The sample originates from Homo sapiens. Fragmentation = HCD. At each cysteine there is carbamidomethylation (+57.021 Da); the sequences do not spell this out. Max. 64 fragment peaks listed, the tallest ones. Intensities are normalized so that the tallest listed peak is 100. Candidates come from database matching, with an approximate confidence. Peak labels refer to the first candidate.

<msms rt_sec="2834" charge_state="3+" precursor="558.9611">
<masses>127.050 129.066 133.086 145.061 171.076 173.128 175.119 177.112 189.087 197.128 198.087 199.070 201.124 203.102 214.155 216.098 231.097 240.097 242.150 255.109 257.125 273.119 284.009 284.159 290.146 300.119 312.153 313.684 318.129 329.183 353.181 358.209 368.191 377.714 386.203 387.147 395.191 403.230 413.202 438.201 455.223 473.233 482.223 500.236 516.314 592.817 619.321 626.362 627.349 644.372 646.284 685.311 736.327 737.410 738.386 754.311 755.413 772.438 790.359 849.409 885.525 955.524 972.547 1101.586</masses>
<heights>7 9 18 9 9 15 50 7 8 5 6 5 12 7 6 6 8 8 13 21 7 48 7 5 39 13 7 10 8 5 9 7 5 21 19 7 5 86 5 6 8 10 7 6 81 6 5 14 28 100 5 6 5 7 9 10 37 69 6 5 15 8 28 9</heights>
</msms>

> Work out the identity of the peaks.
175.119 y1 +R, 290.146 y2 +D, 403.230 y3 +L, 516.314 y4 +L, 644.372 y5 +Q, 772.438 y6 +Q, 972.547 y8 +SL, 1101.586 y9 +E, 145.061 b2 +GS, 273.119 b3 +Q, 386.203 b4 +L, 473.233 b5 +S, 790.359 b8 +TES, 626.362 y5-H2O, 627.349 y5-NH3, 313.684 y5-H2O^2, 377.714 y6-H2O^2, 955.524 y8-NH3, 592.817 y10-H2O^2, 127.050 b2-H2O, 255.109 b3-H2O, 368.191 b4-H2O, 455.223 b5-H2O, 685.311 b7-H2O, 358.209 a4, 171.076 internal ST-H2O, 173.128 internal LS-CO, 189.087 internal ST, 198.087 internal SQ-H2O, 201.124 internal LS, 203.102 internal TE-CO, 214.155 internal QL-CO, 216.098 internal SQ, 231.097 internal TE, 242.150 internal QL, 257.125 internal QQ, 300.119 internal STE-H2O, 318.129 internal STE, 329.183 internal SQL

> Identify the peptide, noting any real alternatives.
GSQLSTESLQQLLDR 99%

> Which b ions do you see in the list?
b2, b3, b4, b5 and b8.

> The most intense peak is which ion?
m/z 644.372 is assigned as y5, that is, the last 5 residues (QLLDR), charge 1+.

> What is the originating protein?
Testis-specific serine kinase substrate (TSKS, Q9UJT2), residues 456 to 470.

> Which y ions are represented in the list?
y1, y2, y3, y4, y5, y6, y8 and y9.